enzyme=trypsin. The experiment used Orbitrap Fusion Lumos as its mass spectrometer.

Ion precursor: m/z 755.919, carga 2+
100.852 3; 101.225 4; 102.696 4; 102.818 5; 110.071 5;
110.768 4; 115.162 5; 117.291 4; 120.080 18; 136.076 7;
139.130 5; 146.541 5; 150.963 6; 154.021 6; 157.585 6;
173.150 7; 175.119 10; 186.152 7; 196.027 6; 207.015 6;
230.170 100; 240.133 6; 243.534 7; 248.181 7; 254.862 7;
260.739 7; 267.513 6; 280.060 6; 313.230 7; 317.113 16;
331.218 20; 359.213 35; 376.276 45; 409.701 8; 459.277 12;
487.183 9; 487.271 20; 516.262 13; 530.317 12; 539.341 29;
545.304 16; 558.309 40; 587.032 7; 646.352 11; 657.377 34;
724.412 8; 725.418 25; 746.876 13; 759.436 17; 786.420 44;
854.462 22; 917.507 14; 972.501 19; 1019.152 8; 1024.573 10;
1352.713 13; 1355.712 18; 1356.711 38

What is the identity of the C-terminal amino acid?
Residue: lysine (K).

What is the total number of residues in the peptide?
The peptide is 8 residues long.

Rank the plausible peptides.
(tmt)-EQAVEWYK(tmt)
Probability: 99%

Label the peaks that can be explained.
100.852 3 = n/a; 101.225 4 = n/a; 102.696 4 = n/a; 102.818 5 = n/a; 110.071 5 = n/a;
110.768 4 = n/a; 115.162 5 = n/a; 117.291 4 = n/a; 120.080 18 = n/a; 136.076 7 = immonium Y;
139.130 5 = n/a; 146.541 5 = n/a; 150.963 6 = n/a; 154.021 6 = n/a; 157.585 6 = n/a;
173.150 7 = n/a; 175.119 10 = n/a; 186.152 7 = n/a; 196.027 6 = n/a; 207.015 6 = n/a;
230.170 100 = whole tag; 240.133 6 = n/a; 243.534 7 = n/a; 248.181 7 = n/a; 254.862 7 = n/a;
260.739 7 = n/a; 267.513 6 = n/a; 280.060 6 = n/a; 313.230 7 = n/a; 317.113 16 = n/a;
331.218 20 = a1; 359.213 35 = b1; 376.276 45 = y1; 409.701 8 = n/a; 459.277 12 = a2;
487.183 9 = n/a; 487.271 20 = b2; 516.262 13 = n/a; 530.317 12 = a3; 539.341 29 = y2;
545.304 16 = n/a; 558.309 40 = b3; 587.032 7 = n/a; 646.352 11 = n/a; 657.377 34 = b4;
724.412 8 = n/a; 725.418 25 = y3; 746.876 13 = n/a; 759.436 17 = n/a; 786.420 44 = b5;
854.462 22 = y4; 917.507 14 = n/a; 972.501 19 = b6; 1019.152 8 = n/a; 1024.573 10 = y6;
1352.713 13 = n/a; 1355.712 18 = n/a; 1356.711 38 = n/a

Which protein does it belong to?
Spastin (SPAST, A0A8C0SH39), residues 151 to 158.

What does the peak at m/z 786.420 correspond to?
What appears at m/z 786.420 is b5, namely the first 5 residues (EQAVE), charge 1+.